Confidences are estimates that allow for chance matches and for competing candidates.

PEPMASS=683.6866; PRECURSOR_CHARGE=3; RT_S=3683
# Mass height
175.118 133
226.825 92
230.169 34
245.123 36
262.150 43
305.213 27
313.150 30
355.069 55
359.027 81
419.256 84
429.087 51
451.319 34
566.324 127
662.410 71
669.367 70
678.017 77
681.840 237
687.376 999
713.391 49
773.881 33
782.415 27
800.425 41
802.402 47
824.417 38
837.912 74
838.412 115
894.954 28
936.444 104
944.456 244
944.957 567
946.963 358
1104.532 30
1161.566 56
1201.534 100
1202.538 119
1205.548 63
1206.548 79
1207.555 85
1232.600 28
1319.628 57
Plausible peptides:
* [TMTpro]-NFFSAGYRDPSQISR (confidence 99%)
Modified residues: a TMTpro tag on the N-terminus | Molecular formula: C85[13C]7H138N24[15N]2O27 | Precursor mass error: -1.0 ppm | Intensity explained: 51% | Taxon: Bdellovibrio bacteriovorus
Peak assignments: y1 = 175.118; y2-NH3 = 245.123; y2 = 262.150; intact tag = 305.213; int(PSQ) = 313.150; b1 = 419.256; b2 = 566.324; y6-H2O = 669.367; b9^2 = 681.840; y6 = 687.376; b3 = 713.391; b11^2 = 773.881; b4-H2O = 782.415; b4 = 800.425; y7 = 802.402; b12^2 = 837.912; b12^2 M+1 = 838.412; y9-NH3 = 1104.532; y10-NH3 = 1161.566; y11-NH3 = 1232.600; y12-NH3 = 1319.628

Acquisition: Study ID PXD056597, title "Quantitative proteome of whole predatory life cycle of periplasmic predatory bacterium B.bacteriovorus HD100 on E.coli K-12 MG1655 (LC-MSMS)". Source species: Bdellovibrio bacteriovorus HD100. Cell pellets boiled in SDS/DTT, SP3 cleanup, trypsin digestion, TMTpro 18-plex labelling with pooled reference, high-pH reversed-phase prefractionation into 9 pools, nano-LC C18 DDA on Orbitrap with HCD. Sample details: strain: HD100 and K-12 MG1655; material: cell pellet; genotype: wild type; medium: Ca/HEPES buffer. Peptides were generated by digestion with trypsin. MS used: Orbitrap Fusion Lumos.